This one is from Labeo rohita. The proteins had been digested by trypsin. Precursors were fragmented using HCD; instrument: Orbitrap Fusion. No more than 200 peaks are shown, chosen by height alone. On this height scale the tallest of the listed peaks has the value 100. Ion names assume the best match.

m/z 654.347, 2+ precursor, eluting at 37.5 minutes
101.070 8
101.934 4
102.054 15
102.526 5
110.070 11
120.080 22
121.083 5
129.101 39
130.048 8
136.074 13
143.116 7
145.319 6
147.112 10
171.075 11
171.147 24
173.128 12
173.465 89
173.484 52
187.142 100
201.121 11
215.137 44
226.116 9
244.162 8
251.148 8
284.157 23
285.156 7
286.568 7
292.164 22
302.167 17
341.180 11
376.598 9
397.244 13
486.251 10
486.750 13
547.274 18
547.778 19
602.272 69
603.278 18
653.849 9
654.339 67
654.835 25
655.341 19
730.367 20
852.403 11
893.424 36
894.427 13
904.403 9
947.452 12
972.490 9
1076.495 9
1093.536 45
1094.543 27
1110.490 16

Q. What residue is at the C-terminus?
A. That is glutamine (Q).

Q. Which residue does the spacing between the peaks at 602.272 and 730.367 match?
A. The step is 128.095; lysine (K) has residue mass 128.095 and matches it.

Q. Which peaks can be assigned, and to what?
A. 187.142 (a2), 602.272 (y5), 654.339 (parent++), 1093.536 (y9), 215.137 (b2), 893.424 (y7), 1094.543 (y9 isotope), 654.835 (parent++ isotope), 284.157 (b3-H2O), 292.164 (internal-YK), 730.367 (y6), 547.778 (y9++ isotope), 655.341 (parent++ 2nd isotope), 603.278 (y5 isotope), 547.274 (y9++), 302.167 (b3), 136.074 (immonium Y), 894.427 (y7 isotope), 397.244 (b4-H2O), 173.128 (internal-LS-CO), 341.180 (internal-KPD), 201.121 (internal-LS), 101.070 (immonium Q), 130.048 (y1-NH3)

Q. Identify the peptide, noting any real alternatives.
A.
  TLSIYKPDKDQ 99%